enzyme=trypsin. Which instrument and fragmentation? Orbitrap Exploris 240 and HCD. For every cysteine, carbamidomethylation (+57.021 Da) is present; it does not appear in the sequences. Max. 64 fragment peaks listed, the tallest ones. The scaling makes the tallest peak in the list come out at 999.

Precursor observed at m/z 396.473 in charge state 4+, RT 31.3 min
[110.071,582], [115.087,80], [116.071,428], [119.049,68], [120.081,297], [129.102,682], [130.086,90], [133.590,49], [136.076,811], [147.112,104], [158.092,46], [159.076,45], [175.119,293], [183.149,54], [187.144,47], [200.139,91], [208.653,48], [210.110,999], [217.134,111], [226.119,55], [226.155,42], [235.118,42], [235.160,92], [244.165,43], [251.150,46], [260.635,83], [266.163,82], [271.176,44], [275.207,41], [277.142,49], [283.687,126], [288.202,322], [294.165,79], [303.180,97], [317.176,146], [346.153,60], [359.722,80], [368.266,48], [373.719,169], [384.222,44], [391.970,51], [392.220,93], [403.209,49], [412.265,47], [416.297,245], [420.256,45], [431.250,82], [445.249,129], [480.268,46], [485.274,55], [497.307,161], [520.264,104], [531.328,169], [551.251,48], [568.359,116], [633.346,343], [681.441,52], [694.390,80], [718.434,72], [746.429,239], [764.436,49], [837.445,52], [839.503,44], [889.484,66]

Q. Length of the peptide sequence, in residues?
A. Number of residues: 12.

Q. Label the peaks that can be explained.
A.
ion	m/z
y1	175.119
y2	288.202
y3	416.297
y3++	208.653
y4	531.328
y4++	266.163
y5	694.390
y6	837.445
b2	294.165
b4	520.264
b4++	260.635
b5	633.346
b5++	317.176
b6	746.429
b6++	373.719
b7	889.484
b7++	445.249
y1-NH3	158.092
y2-NH3	271.176
y3-NH3++	200.139
b2-NH3	277.142
a6	718.434
prec-H2O++++	391.970
prec-NH3++++	392.220
immonium H	110.071
immonium Y	136.076

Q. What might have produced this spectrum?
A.
* HRPELIE[+14.0157]YDKLR [strong, 90%]

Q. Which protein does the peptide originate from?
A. Alpha-actinin-4 (ACTN4, O43707), residues 205 to 216.

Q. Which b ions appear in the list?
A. b2, b4, b5, b6 and b7.

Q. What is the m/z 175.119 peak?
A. Identity of m/z 175.119: y1 - the last residue (R), charge 1+.

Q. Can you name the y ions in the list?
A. y1, y2, y3, y4, y5 and y6.